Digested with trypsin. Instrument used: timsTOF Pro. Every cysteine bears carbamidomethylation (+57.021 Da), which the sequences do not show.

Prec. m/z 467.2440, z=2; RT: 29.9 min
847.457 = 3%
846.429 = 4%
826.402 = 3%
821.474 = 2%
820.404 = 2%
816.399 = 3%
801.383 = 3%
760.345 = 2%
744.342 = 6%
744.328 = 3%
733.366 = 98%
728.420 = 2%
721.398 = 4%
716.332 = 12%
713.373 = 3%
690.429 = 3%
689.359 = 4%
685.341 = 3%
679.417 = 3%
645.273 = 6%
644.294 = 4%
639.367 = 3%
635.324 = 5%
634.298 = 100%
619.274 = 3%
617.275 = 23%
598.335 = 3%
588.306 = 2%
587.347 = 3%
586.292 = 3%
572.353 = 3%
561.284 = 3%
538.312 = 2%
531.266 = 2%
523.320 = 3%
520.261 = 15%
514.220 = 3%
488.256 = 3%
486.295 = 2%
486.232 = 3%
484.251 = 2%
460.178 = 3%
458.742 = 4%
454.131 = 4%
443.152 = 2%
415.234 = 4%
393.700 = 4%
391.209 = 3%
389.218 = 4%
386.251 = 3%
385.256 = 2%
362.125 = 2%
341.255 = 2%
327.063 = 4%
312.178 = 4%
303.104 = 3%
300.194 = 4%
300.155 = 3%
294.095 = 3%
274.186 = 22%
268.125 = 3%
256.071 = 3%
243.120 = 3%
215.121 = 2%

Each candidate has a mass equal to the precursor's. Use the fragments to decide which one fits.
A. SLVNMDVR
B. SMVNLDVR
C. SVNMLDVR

Candidate A: SLVNMDVR. For the b and y ions, the match counts are 6 for A, 2 for B and 2 for C.

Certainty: 99%
Peak assignments:
274.19  y2
389.22  y3
520.26  y4
634.30  y5
733.37  y6
300.19  b3
617.28  y5-NH3
716.33  y6-NH3